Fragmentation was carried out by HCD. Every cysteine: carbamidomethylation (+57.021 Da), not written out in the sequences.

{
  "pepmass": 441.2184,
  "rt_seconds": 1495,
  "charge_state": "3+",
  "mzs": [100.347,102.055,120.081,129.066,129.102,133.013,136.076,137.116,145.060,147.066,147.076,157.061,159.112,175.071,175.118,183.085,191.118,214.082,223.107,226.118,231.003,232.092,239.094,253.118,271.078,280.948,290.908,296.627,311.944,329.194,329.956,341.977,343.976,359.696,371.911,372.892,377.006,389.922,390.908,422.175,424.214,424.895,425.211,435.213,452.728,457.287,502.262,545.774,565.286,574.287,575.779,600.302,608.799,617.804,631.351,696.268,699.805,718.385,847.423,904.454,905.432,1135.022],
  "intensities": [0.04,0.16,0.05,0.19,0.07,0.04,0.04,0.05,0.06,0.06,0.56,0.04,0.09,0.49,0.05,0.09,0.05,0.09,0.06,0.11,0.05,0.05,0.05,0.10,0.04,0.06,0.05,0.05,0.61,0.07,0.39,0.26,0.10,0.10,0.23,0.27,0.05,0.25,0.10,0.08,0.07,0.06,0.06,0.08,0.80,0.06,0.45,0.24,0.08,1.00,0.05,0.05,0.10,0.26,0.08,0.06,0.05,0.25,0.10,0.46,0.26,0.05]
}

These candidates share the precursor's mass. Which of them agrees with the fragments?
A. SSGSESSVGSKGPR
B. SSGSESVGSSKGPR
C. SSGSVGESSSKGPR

SSGSVGESSSKGPR, option C. b and y ions matched to peaks: 9 for A, 10 for B and 16 for C.

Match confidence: 99%
Fragment assignments:
102.055	imm(E)
145.060	int(SG)
147.076	a2
157.061	b2-H2O
175.071	b2
175.118	y1
214.082	b3-H2O
232.092	b3
329.194	y3
359.696	y7^2
424.214	y8^2
435.213	prec-H2O^3
452.728	y9^2
457.287	y4
502.262	y10^2
545.774	y11^2
565.286	y12-H2O^2
574.287	y12^2
608.799	y13-H2O^2
617.804	y13^2
631.351	y6
718.385	y7
847.423	y8
904.454	y9